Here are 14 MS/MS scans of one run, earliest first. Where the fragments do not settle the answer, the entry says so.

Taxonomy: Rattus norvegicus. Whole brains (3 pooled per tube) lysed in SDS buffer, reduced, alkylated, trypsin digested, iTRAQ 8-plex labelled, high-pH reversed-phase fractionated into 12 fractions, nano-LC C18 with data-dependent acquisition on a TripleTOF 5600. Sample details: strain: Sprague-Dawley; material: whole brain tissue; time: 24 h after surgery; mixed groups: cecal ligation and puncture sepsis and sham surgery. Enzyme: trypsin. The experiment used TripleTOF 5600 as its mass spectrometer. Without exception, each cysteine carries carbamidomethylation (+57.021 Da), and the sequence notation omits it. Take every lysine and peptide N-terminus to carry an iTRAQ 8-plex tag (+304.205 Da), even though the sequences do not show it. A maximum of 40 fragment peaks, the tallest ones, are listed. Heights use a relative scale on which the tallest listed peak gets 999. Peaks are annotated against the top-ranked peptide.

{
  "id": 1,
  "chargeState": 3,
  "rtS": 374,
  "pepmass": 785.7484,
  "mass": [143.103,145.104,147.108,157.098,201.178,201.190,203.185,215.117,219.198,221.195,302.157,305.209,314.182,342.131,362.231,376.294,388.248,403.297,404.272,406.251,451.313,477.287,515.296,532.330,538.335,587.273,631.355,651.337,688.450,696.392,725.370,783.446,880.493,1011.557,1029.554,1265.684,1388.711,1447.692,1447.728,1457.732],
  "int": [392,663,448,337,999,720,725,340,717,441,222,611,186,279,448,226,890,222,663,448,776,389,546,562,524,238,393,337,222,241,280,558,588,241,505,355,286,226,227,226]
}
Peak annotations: 305.209 tag ion, 404.272 b1, 451.313 y1, 532.330 b2, 651.337 b10 2+, 688.450 b3, 783.446 y5, 880.493 y6, 1011.557 b6-H2O, 1029.554 b6, 1388.711 b11, 1457.732 b12-H2O
Interpretation: VQRPEDASGGSSPSGTSK (90%)

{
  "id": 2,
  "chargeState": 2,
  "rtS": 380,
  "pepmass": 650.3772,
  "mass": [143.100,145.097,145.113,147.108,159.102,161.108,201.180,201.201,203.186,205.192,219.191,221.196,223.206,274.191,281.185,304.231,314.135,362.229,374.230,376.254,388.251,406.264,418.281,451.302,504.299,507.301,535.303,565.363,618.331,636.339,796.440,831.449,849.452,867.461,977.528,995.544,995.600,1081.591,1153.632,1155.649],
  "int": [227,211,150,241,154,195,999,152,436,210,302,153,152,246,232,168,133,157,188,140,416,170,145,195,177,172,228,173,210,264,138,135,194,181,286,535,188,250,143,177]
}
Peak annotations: 274.191 y2, 376.254 b1, 504.299 b2, 796.440 y8
Interpretation: AQGPPAAEVR (90%)

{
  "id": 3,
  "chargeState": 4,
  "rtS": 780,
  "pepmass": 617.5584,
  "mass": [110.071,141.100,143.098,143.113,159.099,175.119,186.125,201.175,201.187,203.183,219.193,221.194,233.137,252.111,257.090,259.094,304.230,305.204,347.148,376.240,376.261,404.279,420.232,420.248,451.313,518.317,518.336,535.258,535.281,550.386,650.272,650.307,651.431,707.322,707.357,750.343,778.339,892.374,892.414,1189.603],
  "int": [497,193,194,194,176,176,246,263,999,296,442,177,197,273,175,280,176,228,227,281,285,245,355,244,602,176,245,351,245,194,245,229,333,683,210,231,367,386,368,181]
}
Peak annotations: 110.071 imm H, 420.232 b1, 451.313 y1, 535.258 b2, 651.431 y3, 707.322 b4, 750.343 a5, 778.339 b5, 892.374 b6
Interpretation: DDDGANVVCSVNHESLK (90%)

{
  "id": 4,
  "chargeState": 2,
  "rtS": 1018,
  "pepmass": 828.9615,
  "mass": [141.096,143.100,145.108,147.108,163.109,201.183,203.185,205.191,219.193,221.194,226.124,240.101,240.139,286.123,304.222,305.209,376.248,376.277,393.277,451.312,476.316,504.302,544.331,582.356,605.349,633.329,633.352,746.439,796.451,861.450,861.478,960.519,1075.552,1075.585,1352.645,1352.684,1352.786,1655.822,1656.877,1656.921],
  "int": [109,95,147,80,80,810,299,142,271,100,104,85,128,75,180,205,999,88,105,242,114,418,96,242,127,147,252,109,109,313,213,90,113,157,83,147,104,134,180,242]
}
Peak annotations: 305.209 tag ion, 376.248 b1, 451.312 y1, 476.316 a2, 504.302 b2, 582.356 y2, 605.349 a3, 633.352 b3, 746.439 b4, 796.451 y4, 861.450 b5, 960.519 b6, 1075.552 b7
Interpretation: AQELDVDMK (99%)

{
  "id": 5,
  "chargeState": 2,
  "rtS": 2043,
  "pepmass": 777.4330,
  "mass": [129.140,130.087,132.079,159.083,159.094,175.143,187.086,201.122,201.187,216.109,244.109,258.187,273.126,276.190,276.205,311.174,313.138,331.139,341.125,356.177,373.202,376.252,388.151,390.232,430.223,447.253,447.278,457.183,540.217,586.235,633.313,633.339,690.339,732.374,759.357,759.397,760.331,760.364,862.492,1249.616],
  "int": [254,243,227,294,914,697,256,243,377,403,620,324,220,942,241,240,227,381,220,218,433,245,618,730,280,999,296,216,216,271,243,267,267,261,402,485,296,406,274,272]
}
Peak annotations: 376.252 b1
Interpretation: ANSDIISLNFR (60%); something else (40%)

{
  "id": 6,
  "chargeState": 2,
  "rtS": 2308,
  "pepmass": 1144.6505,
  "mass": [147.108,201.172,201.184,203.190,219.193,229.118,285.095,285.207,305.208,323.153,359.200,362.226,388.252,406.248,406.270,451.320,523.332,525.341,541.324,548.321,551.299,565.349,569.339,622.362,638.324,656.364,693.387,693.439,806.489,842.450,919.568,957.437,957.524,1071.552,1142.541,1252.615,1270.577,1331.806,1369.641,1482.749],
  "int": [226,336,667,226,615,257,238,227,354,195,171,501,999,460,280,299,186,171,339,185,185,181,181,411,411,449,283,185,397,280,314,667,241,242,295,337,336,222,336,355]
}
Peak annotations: 451.320 y1, 541.324 a2, 565.349 y8-NH3 2+, 656.364 b3, 806.489 y5, 842.450 b4, 1142.541 b7, 1270.577 b8, 1331.806 y10, 1482.749 b10
Interpretation: TYSWDNAQVILAGNK (99%)

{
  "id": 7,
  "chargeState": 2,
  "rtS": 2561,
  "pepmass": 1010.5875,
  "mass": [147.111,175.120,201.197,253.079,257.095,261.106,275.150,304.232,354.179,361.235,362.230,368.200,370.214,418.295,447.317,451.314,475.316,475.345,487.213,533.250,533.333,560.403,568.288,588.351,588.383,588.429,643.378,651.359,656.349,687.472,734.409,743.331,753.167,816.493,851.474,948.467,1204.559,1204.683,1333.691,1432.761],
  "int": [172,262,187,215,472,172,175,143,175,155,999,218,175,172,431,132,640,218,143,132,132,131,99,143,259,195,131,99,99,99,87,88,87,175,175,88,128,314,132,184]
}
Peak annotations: 175.120 y1, 354.179 internal-PAAN, 362.230 b1, 447.317 a2, 475.316 b2, 560.403 a3, 687.472 b4, 851.474 y7, 948.467 y8-NH3, 1333.691 y12, 1432.761 y13
Interpretation: GLLVEPAANSYLLAER (90%)

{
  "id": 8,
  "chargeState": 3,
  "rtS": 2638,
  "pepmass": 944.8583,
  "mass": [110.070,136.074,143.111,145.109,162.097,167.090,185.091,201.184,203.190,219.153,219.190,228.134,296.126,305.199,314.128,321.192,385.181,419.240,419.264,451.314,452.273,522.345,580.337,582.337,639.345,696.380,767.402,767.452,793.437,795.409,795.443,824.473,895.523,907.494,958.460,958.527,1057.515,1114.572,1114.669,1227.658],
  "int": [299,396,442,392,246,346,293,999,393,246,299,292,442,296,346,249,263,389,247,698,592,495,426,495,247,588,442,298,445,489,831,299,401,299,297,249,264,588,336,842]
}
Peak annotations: 136.074 imm Y, 419.264 b1, 451.314 y1, 522.345 y2, 639.345 b3, 795.443 b5, 824.473 y5, 895.523 y6, 1114.572 b8, 1227.658 b9
Interpretation: NYGGVYVGLPSEAVNIASSQAK (90%)

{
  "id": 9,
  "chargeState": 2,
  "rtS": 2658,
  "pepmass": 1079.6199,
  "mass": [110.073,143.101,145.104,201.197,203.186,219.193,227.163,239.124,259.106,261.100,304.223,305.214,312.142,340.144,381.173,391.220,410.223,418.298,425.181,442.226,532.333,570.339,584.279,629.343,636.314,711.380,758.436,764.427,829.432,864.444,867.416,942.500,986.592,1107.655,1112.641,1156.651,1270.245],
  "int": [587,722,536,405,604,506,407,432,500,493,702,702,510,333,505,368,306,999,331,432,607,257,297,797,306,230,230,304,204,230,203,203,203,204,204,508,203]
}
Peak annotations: 110.073 imm H, 418.298 b1, 442.226 y3-NH3, 532.333 b3, 629.343 y5, 829.432 y7, 942.500 y8, 1156.651 y10
Interpretation: IGGVQQDTILAEGLHFR (90%)

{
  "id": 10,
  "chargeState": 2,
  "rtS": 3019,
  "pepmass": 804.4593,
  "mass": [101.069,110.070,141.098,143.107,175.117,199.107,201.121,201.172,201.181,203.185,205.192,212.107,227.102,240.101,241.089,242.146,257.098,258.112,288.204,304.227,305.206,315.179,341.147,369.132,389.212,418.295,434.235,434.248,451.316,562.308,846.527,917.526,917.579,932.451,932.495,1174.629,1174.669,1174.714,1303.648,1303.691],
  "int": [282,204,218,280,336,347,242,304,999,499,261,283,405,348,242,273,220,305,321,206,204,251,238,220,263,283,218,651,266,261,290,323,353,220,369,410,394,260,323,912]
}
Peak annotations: 101.069 imm Q, 175.117 y1, 288.204 y2, 434.248 b1, 562.308 b2, 846.527 y7, 932.495 b6, 1174.669 y10, 1303.691 b9-NH3
Interpretation: EQEAGLLQFLR (99%)

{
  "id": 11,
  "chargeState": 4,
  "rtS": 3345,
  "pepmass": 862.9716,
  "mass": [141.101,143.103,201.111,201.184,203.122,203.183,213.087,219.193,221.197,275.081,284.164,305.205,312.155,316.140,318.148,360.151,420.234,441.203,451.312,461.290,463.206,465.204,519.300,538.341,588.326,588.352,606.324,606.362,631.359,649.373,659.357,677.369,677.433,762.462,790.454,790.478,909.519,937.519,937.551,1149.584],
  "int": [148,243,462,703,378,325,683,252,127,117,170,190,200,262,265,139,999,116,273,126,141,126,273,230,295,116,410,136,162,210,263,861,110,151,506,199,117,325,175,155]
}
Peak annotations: 360.151 internal-FPD, 420.234 b1, 451.312 y1, 519.300 b2, 588.326 b3-H2O, 649.373 a4, 659.357 b4-H2O, 677.369 b4, 762.462 a5, 790.454 b5, 909.519 a6, 937.519 b6, 1149.584 b8
Interpretation: DVSALFPDVVNCMQTDNLELKK (90%)

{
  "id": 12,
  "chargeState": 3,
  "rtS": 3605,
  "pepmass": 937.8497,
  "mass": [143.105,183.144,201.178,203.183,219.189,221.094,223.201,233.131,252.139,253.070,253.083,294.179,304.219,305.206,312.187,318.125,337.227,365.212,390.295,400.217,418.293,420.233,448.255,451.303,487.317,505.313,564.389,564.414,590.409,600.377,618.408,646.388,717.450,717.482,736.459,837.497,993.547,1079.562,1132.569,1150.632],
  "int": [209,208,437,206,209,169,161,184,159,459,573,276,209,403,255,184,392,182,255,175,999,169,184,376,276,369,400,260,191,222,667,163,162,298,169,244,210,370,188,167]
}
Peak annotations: 390.295 a1, 418.293 b1, 487.317 b2-H2O, 564.414 y2, 590.409 a3, 618.408 b3, 717.482 b4, 736.459 y4, 837.497 y5, 1079.562 b7
Interpretation: LSLVCDSAPGPITMDLTGDLK (90%)

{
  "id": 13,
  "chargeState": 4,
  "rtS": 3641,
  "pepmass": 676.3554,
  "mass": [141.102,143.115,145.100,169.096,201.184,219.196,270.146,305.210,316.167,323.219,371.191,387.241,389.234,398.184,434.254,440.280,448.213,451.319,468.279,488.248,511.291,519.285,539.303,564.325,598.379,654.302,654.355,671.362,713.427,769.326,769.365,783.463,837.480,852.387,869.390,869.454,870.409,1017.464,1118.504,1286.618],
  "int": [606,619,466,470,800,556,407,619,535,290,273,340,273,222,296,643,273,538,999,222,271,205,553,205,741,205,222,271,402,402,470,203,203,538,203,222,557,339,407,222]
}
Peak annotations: 270.146 internal-TPA, 305.210 tag ion, 316.167 internal-PAF, 440.280 a1, 451.319 y1, 468.279 b1, 539.303 b2, 598.379 y2, 713.427 y3, 769.365 b4, 852.387 b5-H2O, 870.409 b5, 1017.464 b6, 1286.618 b9
Interpretation: YADDTFTPAFVSTVGIDFK (99%)

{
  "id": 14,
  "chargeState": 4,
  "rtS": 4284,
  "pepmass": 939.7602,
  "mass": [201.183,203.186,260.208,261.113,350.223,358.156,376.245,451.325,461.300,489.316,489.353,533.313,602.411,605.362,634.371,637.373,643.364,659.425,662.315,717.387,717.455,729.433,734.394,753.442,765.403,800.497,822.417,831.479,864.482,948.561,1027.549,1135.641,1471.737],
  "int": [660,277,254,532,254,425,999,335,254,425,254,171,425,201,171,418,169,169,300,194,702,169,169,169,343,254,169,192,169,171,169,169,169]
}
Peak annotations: 358.156 internal-LDE, 376.245 b1, 451.325 y1, 602.411 b3, 637.373 y3, 717.455 b4, 831.479 y5, 864.482 b5, 1027.549 b6
Interpretation: ALIDM[+15.9949]YAEGVADLDEIVLHYPYIPPGEK (90%)